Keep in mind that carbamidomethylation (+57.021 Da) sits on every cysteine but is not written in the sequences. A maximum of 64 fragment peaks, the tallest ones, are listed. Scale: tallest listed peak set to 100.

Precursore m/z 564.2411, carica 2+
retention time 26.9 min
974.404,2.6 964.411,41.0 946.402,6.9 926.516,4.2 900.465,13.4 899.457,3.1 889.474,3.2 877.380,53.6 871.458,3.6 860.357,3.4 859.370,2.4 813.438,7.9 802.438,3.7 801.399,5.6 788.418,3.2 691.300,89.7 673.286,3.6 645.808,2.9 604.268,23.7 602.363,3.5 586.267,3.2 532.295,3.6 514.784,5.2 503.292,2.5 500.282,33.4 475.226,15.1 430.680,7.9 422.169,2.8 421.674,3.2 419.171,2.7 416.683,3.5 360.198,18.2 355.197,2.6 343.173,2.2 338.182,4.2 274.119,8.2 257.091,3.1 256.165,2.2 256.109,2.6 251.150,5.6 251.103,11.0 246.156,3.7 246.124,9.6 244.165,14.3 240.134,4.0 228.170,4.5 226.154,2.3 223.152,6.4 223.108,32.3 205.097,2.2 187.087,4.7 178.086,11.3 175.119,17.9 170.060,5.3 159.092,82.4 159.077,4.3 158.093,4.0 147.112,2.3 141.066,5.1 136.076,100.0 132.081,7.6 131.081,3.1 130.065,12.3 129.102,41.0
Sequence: YSWSEDNAR
Confidence: 0.99
PTMs: none
Intensity explained: 67%
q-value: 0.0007
Residues whose order the peaks leave open: none
Explained peaks:
- y1, 175.119
- y2, 246.156
- y3, 360.198
- y4, 475.226
- y5, 604.268
- y6, 691.300
- y7, 877.380
- y8, 964.411
- b2, 251.103
- y1-NH3, 158.093
- y3-NH3, 343.173
- y6-H2O, 673.286
- y7-H2O, 859.370
- y7-NH3, 860.357
- y7-NH3^2+, 430.680
- y8-H2O, 946.402
- b3-H2O, 419.171
- a2, 223.108
- internal-SW-CO, 246.124
- internal-SW-H2O, 256.109
- internal-SW, 274.119
- immonium Y, 136.076
- immonium W, 159.092

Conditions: Sample details: organism: Metallosphaera javensis; material: whole cells; treatment: none (host monoculture). Digest: trypsin. The fragmentation method was HCD, and the measurements were made on Orbitrap Exploris 480.